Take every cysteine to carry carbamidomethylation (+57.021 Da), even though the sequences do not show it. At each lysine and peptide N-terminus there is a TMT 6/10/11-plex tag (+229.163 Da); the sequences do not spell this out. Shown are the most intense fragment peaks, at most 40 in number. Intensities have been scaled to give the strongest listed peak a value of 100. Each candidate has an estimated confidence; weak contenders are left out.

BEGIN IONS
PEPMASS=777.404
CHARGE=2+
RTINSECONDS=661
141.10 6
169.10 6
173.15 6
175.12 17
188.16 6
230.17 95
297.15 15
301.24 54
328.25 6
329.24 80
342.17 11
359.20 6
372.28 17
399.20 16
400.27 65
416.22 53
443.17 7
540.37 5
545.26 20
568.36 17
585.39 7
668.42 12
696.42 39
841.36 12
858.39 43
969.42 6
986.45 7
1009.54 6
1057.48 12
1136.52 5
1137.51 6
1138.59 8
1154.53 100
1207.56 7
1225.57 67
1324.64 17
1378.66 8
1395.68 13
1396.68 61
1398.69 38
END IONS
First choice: VAPAQPSEEGPSR
Est. probability: 0.99
Modifications: only the fixed ones
Theoretical neutral mass: 1552.8048 Da
Share of listed intensity explained: 83%
Cleavages seen: 9 of 12
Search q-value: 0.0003
Stretches of unproven order: P6-E8, P11-S12
Ion assignments:
  175.12 y1 +R
  359.20 y3 +PS
  416.22 y4 +G
  545.26 y5 +E
  858.39 y8 +PSE
  986.45 y9 +Q
  1057.48 y10 +A
  1154.53 y11 +P
  1225.57 y12 +A
  329.24 b1 +V
  400.27 b2 +A
  568.36 b4 +PA
  696.42 b5 +Q
  1009.54 b8 +PSE
  1138.59 b9 +E
  342.17 y3-17
  399.20 y4-17
  841.36 y8-17
  969.42 y9-17
  1136.52 y11-18
  1137.51 y11-17
  1207.56 y12-18
  301.24 a1
  372.28 a2
  540.37 a4
  668.42 a5
  141.10 int. AP-28
  169.10 int. AP
  297.15 int. PAQ
  443.17 int. PSEE
  230.17 tag ion

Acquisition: The peptides result from digestion with trypsin. Ion dissociation was performed by HCD.